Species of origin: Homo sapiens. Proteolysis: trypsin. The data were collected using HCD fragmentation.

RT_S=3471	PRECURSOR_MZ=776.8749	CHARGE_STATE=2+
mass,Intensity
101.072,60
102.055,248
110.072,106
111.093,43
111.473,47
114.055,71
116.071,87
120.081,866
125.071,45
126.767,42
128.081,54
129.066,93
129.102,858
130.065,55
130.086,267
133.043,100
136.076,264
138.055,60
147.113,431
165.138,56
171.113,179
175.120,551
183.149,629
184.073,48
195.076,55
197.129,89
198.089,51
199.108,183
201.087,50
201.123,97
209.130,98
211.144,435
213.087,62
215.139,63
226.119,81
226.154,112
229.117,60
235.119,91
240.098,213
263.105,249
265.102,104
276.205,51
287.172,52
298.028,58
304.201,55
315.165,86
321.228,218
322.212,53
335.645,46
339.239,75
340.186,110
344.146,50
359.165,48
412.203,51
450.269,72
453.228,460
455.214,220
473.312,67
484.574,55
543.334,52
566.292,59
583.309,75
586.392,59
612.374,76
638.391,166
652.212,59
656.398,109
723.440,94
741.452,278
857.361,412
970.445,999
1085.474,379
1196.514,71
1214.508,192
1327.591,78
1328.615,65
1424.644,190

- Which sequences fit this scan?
  KPLEN(deam)LGMTDMFR, probability 99%

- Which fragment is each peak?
  immonium E 102.055 | immonium F 120.081 | int LG 171.113 | y1 175.120 | int PL-CO 183.149 | int N(deam)L-CO 201.123 | b2-NH3 209.130 | int PL 211.144 | b2 226.154 | int N(deam)L 229.117 | b3-H2O 321.228 | b3-NH3 322.212 | b3 339.239 | b6-NH3²⁺ 340.186 | b4-H2O 450.269 | y3 453.228 | int PLEN(deam) 455.214 | b5-NH3 566.292 | b5 583.309 | y7 857.361 | y8 970.445 | y9 1085.474 | y10-H2O 1196.514 | y10 1214.508 | y11 1327.591 | y12 1424.644

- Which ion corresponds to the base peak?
  Peak m/z 970.445 -> y8: the last 8 residues (LGMTDMFR), charge 1+.

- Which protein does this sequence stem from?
  Plasminogen activator inhibitor 1 (SERPINE1, P05121), residues 311 to 323.

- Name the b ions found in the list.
  b2, b3 and b5.

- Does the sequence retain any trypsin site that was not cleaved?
  No.